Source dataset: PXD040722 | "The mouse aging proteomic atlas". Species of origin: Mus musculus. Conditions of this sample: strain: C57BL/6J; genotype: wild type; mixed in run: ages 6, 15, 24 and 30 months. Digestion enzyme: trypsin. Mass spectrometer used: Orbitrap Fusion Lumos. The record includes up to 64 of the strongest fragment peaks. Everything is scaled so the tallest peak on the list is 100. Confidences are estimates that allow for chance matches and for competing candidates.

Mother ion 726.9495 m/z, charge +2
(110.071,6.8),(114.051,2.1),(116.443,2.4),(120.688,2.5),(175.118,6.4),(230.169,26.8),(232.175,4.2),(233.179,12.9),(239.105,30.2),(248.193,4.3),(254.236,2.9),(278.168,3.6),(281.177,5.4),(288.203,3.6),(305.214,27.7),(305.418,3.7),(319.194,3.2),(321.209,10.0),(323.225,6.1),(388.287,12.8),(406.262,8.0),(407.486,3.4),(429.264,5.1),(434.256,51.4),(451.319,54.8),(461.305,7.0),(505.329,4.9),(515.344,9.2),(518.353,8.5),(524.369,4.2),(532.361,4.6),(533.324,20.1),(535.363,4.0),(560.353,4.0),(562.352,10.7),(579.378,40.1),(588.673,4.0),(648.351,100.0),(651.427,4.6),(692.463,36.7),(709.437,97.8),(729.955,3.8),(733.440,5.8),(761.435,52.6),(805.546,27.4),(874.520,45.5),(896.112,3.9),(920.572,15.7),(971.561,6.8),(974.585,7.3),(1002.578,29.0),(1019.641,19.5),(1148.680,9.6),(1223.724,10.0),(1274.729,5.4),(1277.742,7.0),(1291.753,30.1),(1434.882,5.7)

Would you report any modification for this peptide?
Yes. What should be reported: a TMTpro tag on the N-terminus and a TMTpro tag on K7.

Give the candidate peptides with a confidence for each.
#1 [TMTpro]-EVDILQK[TMTpro] (prob. 0.99)

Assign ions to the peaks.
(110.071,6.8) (?),(114.051,2.1) (?),(116.443,2.4) (?),(120.688,2.5) (?),(175.118,6.4) (?),(230.169,26.8) (?),(232.175,4.2) (?),(233.179,12.9) (?),(239.105,30.2) (?),(248.193,4.3) (?),(254.236,2.9) (?),(278.168,3.6) (?),(281.177,5.4) (?),(288.203,3.6) (?),(305.214,27.7) (whole tag),(305.418,3.7) (?),(319.194,3.2) (?),(321.209,10.0) (?),(323.225,6.1) (?),(388.287,12.8) (?),(406.262,8.0) (a1),(407.486,3.4) (?),(429.264,5.1) (?),(434.256,51.4) (b1),(451.319,54.8) (y1),(461.305,7.0) (?),(505.329,4.9) (a2),(515.344,9.2) (?),(518.353,8.5) (?),(524.369,4.2) (?),(532.361,4.6) (?),(533.324,20.1) (b2),(535.363,4.0) (?),(560.353,4.0) (?),(562.352,10.7) (y2-NH3),(579.378,40.1) (y2),(588.673,4.0) (?),(648.351,100.0) (b3),(651.427,4.6) (?),(692.463,36.7) (y3),(709.437,97.8) (?),(729.955,3.8) (?),(733.440,5.8) (a4),(761.435,52.6) (b4),(805.546,27.4) (y4),(874.520,45.5) (b5),(896.112,3.9) (?),(920.572,15.7) (y5),(971.561,6.8) (?),(974.585,7.3) (a6),(1002.578,29.0) (b6),(1019.641,19.5) (y6),(1148.680,9.6) (?),(1223.724,10.0) (?),(1274.729,5.4) (?),(1277.742,7.0) (?),(1291.753,30.1) (?),(1434.882,5.7) (?)

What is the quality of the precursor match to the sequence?
Error 0.0 ppm vs. calculated m/z 726.9495.

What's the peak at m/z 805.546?
At m/z 805.546: y4, corresponding to the last 4 residues (ILQK), charge 1+.

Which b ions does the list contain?
b1, b2, b3, b4, b5 and b6.

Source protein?
Phosphorylase b kinase gamma catalytic chain, skeletal muscle/heart isoform (Phkg1, P07934), residues 74 to 80.